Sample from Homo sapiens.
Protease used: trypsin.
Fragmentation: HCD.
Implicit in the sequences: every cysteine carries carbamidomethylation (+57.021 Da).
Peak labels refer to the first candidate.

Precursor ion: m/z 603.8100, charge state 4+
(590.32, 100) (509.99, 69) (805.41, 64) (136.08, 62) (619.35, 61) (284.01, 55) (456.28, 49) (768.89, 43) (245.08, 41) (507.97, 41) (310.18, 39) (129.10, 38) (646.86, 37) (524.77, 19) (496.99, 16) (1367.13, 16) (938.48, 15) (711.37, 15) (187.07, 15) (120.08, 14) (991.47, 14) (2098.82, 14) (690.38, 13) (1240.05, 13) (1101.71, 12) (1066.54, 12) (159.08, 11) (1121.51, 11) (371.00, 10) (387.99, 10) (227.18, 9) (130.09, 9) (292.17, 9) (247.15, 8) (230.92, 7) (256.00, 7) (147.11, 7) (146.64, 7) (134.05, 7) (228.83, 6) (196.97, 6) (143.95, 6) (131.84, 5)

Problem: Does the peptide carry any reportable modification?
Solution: No, there is none to report.

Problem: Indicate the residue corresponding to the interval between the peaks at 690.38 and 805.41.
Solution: The residue mass of aspartate (D) is 115.03, which matches the gap of 115.03.

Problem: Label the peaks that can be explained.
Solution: 147.11 is y1 +K; 310.18 is y2 +Y; 938.48 is y7; 1066.54 is y8 +Q; 590.32 is y9(2+) +L; 646.86 is y10(2+) +I; 768.89 is y12(2+) +DE; 456.28 is b4; 690.38 is b6 +YA; 805.41 is b7 +D; 991.47 is b9 +AD; 129.10 is y1-18; 130.09 is y1-17; 292.17 is y2-18; 524.77 is y8-18(2+); 159.08 is int(AD-28); 187.07 is int(AD); 227.18 is int(IL); 245.08 is int(DE); 136.08 is Y immonium

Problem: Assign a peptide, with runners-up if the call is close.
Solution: KVEVYADADEILQEEIKEYK
Conf.: 99%